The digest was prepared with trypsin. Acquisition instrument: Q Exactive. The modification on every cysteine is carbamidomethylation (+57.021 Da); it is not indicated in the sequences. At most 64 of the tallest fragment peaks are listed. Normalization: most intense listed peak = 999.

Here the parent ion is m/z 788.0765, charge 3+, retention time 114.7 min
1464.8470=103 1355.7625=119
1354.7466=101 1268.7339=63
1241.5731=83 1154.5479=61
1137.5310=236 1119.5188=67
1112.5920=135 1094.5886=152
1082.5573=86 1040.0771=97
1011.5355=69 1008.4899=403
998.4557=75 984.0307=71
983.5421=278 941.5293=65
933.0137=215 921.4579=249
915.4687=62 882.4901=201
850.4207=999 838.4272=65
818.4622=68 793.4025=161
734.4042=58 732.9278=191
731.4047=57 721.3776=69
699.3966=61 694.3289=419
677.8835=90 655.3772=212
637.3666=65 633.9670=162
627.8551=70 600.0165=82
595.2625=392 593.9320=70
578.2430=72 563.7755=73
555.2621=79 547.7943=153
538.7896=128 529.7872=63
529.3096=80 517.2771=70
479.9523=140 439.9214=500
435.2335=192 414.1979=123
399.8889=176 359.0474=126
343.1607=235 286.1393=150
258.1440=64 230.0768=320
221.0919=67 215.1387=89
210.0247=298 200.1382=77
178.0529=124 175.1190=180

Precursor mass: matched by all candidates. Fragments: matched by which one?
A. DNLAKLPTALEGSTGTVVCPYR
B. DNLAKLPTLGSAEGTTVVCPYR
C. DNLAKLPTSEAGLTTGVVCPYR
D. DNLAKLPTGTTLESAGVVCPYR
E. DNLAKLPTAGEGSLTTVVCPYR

D = DNLAKLPTGTTLESAGVVCPYR.

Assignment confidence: 99%
Marked peaks: 175.1190 is y1 | 435.2335 is y3 | 595.2625 is y4 | 694.3289 is y5 | 793.4025 is y6 | 850.4207 is y7 | 921.4579 is y8 | 1008.4899 is y9 | 1137.5310 is y10 | 230.0768 is b2 | 343.1607 is b3 | 414.1979 is b4 | 655.3772 is b6 | 1011.5355 is b10 | 1112.5920 is b11 | 721.3776 is b14^2 | 578.2430 is y4-17 | 1119.5188 is y10-18 | 637.3666 is b6-18 | 1094.5886 is b11-18 | 547.7943 is b11-18^2 | 983.5421 is a10 | 200.1382 is int. AK | 215.1387 is int. TL
Probably co-isolated: ADVLTTGAGNPVGDKLNVITVGPR [z=3] - 286.1393 is b3 | 529.3096 is y5 | 1268.7339 is y12 | 1464.8470 is y14